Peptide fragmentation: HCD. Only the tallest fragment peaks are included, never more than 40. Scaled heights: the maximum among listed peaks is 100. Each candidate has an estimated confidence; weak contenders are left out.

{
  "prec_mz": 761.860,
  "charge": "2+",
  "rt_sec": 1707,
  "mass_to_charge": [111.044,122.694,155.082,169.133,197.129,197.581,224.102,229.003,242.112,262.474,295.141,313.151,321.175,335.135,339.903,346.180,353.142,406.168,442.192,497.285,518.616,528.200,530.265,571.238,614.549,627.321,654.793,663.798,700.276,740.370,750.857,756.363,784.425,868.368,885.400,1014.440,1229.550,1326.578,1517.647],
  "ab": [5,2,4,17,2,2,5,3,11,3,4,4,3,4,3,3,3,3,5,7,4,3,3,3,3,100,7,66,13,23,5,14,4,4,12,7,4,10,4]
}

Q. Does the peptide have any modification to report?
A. No, none.

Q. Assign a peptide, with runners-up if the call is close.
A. PVPGSAEEEPPSGGGR
Confidence: 99%
Alternative assignments: none

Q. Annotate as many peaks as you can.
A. internal PG 155.08; a2 169.13; b2 197.13; internal PGS-H2O 224.10; internal PGS 242.11; internal PGSA 313.15; y4 346.18; internal PGSAE 442.19; y6 530.27; internal PGSAEE 571.24; y7 627.32; y14-H2O^2 654.79; y14^2 663.80; y8 756.36; y9-NH3 868.37; y9 885.40; y10 1014.44; y13 1229.55; y14 1326.58